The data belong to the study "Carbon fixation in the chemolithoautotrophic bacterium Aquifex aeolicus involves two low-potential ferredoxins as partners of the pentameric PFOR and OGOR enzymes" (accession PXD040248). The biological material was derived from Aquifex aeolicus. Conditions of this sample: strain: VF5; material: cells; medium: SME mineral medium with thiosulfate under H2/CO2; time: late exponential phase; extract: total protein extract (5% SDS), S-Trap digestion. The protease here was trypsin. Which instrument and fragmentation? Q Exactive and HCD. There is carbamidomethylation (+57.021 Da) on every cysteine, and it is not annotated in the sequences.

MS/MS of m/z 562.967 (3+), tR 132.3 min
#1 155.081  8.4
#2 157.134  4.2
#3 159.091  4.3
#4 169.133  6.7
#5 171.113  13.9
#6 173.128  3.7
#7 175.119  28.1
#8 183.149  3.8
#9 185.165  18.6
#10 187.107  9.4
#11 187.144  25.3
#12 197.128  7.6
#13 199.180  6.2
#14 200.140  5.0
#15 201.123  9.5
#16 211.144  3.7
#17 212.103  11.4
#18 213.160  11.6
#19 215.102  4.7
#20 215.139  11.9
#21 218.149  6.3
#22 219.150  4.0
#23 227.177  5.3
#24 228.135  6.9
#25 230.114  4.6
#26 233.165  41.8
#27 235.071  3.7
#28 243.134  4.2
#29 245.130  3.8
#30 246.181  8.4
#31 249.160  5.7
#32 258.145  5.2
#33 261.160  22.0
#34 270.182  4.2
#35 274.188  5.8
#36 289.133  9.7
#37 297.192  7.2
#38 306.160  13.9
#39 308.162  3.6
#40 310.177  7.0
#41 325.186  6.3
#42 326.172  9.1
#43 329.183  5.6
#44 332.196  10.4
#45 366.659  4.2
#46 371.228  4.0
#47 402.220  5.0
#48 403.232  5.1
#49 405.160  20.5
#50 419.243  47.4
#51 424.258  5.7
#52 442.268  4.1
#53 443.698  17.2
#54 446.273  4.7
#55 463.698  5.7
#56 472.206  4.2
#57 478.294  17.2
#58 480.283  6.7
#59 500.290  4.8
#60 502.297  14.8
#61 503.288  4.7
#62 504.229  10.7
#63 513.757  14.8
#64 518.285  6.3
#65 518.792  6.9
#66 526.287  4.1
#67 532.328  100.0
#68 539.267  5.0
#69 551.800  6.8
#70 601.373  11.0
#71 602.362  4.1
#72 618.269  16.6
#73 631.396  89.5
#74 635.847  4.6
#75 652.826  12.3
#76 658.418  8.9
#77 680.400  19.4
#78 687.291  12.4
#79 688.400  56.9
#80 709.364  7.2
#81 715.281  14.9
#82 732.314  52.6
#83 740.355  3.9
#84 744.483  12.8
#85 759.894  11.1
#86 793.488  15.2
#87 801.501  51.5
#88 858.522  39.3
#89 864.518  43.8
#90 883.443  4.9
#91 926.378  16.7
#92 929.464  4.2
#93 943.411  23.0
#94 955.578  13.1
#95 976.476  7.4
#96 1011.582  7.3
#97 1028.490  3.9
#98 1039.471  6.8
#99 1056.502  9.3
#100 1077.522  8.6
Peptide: CPFVNNPGGLVIIMR, probability 0.99
Mods: only the fixed ones
Chemical formula: C75H123N21O19S2
Theoretical neutral mass: 1685.8746 Da
Intensity explained: 53%
Bonds covered: 12 of 14
Taxon: Aquifex aeolicus
Order not fixed by the main ion series: C1-F3
Annotated peaks: 532.328 (y4), 631.396 (y5), 732.314 (b6), 801.501 (y7), 419.243 (y3), 858.522 (y8), 175.119 (y1), 943.411 (b9), 405.160 (b3), 185.165 (internal-LV-CO), 478.294 (y9^2), 926.378 (b9-NH3), 618.269 (b5), 715.281 (b6-NH3), 306.160 (y2), 171.113 (internal-GL), 955.578 (y9), 744.483 (y6), 213.160 (internal-LV), 212.103 (internal-NP), 504.229 (b4), 289.133 (y2-NH3), 1056.502 (b10), 155.081 (internal-PG), 228.135 (internal-GGL), 1039.471 (b10-NH3), 325.186 (internal-PGGL), 199.180 (internal-II-CO), 424.258 (internal-PGGLV), 227.177 (internal-II), 402.220 (y3-NH3), 270.182 (internal-GLV), 245.130 (internal-PF)